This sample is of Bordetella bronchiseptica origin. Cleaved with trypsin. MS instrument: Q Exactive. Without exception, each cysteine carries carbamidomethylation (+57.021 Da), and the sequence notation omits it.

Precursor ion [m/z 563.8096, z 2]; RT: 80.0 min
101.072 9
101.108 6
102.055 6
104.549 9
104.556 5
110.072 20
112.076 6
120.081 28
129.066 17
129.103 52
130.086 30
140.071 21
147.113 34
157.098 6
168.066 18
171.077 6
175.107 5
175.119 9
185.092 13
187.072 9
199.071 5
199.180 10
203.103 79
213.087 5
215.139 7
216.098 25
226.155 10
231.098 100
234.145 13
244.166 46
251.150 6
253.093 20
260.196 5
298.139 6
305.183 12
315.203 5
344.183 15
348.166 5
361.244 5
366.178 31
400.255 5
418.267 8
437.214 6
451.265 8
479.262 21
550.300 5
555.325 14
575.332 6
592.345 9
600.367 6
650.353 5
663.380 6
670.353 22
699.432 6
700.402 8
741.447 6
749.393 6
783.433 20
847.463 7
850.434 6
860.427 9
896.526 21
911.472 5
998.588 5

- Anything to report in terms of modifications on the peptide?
  No, none.

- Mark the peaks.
  y1 +K 147.113, y2 +S 234.145, y3 +A 305.183, y4 +I 418.267, y5 +H 555.325, y6 +D 670.353, y7 +I 783.433, y8 +L 896.526, b2 +TE 231.098, b3 +L 344.183, y1-H2O 129.103, y1-NH3 130.086, y4-H2O 400.255, b2-H2O 213.087, a2 203.103, int. HI 251.150, int. DH 253.093, int. IDH 366.178, int. DHIA 437.214, int. LIDH 479.262, K immonium 101.108, E immonium 102.055, H immonium 110.072

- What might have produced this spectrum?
  1. TELIDHIASK - 0.99

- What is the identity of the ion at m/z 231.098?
  Assignment for m/z 231.098: b2, i.e. the first 2 residues (TE), charge 1+.

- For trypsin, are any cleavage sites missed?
  None present.

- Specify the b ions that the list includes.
  b2 and b3.

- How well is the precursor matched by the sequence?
  m/z calculated: 563.8088. Resulting error: +1.5 ppm.